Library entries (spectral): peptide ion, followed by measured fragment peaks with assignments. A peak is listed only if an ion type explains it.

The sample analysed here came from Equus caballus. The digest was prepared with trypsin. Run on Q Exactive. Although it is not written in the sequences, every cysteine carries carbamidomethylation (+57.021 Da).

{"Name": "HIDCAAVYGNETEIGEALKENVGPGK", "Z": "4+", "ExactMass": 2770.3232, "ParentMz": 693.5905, "msms": [[102.056, 102, "Imm-E"], [110.072, 376, "Imm-H"], [129.103, 215, "y1-H2O"], [130.087, 58, "y1-NH3"], [133.043, 58, "Imm-C(cam)"], [136.076, 999, "Imm-Y"], [147.113, 78, "y1"], [155.082, 41, "int(GP)"], [172.072, 62, "int(GN)"], [187.072, 49, "int(GE)"], [203.103, 51, "int(ET-CO)"], [204.134, 44, "y2"], [213.087, 41, "int(ET-H2O)"], [221.093, 63, "int(YG)"], [223.156, 121, "a2"], [231.098, 103, "int(ET)"], [244.093, 74, "int(NE)"], [251.151, 141, "b2"], [258.109, 53, "int(GEA)"], [301.115, 47, "int(GNE)"], [301.188, 171, "y3"], [335.134, 57, "int(YGN)"], [348.168, 52, "b3-H2O"], [358.209, 223, "y4"], [366.178, 65, "b3"], [457.276, 45, "y5"], [526.208, 119, "b4"], [571.321, 64, "y6"], [597.246, 231, "b5"], [599.826, 45, "y12++"], [600.328, 49, "y12++ isotope"], [640.289, 72, "a6"], [656.368, 54, "y13++"], [668.283, 473, "b6"], [700.363, 88, "y7"], [739.358, 63, "a7"], [767.351, 245, "b7"], [771.412, 55, "y15++"], [771.913, 57, "y15++ isotope"], [828.458, 89, "y8"], [941.542, 62, "y9"], [1012.579, 73, "y10"], [1198.644, 160, "y12"], [1311.728, 65, "y13"]]}
Confidence in the match: 99%